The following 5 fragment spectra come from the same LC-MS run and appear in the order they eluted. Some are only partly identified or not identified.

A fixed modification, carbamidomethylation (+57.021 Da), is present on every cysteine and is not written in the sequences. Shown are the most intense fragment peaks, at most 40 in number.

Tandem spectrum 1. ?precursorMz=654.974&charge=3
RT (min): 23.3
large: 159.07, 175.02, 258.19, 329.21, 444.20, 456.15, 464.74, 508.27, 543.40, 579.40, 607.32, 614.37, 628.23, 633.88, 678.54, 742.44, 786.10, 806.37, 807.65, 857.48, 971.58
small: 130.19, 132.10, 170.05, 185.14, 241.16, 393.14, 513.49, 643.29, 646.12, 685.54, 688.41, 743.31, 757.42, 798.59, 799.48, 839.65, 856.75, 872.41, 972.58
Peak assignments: 175.02 y1 | 393.14 y3 | 508.27 y4 | 607.32 y5 | 806.37 y8 | 839.65 y17 2+ | 799.48 b7 | 464.74 b8 2+ | 329.21 b9 3+ | 579.40 b11 2+ | 643.29 b13 2+ | 786.10 b16 2+ | 258.19 a2 | 678.54 y6 or b14 2+ | 159.07 imm W
Possible sequences:
1. WVGRGDKEGGDGAAVDAM[Oxidation]R (99%)
Calculated monoisotopic mass: 1961.9014 Da; Organism: Mycolicibacterium smegmatis

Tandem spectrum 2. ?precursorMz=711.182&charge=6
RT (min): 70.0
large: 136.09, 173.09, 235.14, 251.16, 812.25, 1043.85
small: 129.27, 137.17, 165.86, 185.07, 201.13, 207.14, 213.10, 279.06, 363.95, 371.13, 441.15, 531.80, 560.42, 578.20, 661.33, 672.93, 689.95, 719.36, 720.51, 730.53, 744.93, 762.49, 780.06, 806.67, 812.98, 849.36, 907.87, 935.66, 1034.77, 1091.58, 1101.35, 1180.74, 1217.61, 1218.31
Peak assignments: 672.93 y11 2+ | 1043.85 y18 2+ | 1217.61 y21 2+ | 812.25 y21 3+ | 201.13 b2 | 363.95 b3 | 578.20 b5 | 173.09 a2 | 136.09 imm Y
Possible sequences:
1. AEYTLPDLDYDYGALEPHISGQINELHHSKHHATYVK (60%)

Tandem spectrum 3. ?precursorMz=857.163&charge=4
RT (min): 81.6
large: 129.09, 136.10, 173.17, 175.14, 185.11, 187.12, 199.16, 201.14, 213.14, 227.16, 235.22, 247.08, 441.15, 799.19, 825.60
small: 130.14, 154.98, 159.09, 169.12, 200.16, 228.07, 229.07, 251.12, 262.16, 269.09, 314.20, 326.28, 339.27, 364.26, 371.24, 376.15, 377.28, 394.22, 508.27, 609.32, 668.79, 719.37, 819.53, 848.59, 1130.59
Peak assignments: 371.24 y3 | 508.27 y4 | 799.19 y14 2+ | 201.14 b2 | 364.26 b3 | 129.09 y1-H2O | 173.17 a2 | 136.10 imm Y
Possible sequences:
1. AEYTLPDLDYDYGALEPHISGQINELHHSK (60%)

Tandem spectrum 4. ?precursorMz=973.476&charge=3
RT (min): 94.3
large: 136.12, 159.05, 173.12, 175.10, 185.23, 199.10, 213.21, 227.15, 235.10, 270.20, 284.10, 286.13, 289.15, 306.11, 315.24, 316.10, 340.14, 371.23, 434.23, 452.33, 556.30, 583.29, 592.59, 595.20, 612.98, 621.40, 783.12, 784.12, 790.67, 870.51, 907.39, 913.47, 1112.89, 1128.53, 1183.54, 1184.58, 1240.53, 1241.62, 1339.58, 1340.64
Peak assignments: 315.24 y3 | 452.33 y4 | 870.51 y8 | 1183.54 y11 | 1128.53 y20 2+ | 1339.58 b10 | 434.23 y4-H2O | 306.11 a2 | 783.12 b12 2+ or y7 | 790.67 y15 2+ or y21 3+ | 1240.53 b9 or y12 | 136.12 imm Y | 159.05 imm W | 1184.58 y11 iso1 | 1340.64 b10 iso1
Possible sequences:
1. WFDTNYHYIVPELGPDTSFALHPAK (90%)
Calculated monoisotopic mass: 2917.4075 Da; Organism: Mycolicibacterium smegmatis

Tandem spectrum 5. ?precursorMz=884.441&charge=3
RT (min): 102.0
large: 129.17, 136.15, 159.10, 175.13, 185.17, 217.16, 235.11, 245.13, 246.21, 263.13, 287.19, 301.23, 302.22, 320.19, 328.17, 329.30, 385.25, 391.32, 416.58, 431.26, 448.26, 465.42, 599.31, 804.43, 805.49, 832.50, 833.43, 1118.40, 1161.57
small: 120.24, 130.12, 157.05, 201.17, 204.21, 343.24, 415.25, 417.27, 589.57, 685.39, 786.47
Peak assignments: 204.21 y2 | 301.23 y3 | 448.26 y4 | 1161.57 y10 | 201.17 b3 2+ | 685.39 b5 | 343.24 b5 2+ | 832.50 b6 | 465.42 b7 2+ | 589.57 b9 2+ | 129.17 y1-H2O | 120.24 imm F | 159.10 imm W | 833.43 b6 iso1
Possible sequences:
1. FRPHFFPFTEPSAEVDIWFPGK (90%)
Calculated monoisotopic mass: 2650.3009 Da; Organism: Mycolicibacterium smegmatis

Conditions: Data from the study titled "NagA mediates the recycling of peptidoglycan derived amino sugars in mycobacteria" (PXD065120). In terms of species, the sample is from Mycolicibacterium smegmatis. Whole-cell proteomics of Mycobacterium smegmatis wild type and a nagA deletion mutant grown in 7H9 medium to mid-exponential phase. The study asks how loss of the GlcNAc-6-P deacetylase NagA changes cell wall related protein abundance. Sample conditions: material: whole cells; medium: Middlebrook 7H9; time: mid-exponential phase (OD600 0.8); genotype: wild type. The digesting enzyme was trypsin. Acquisition instrument: Orbitrap Fusion. MS2 resolution: low (0.5 m/z tolerance).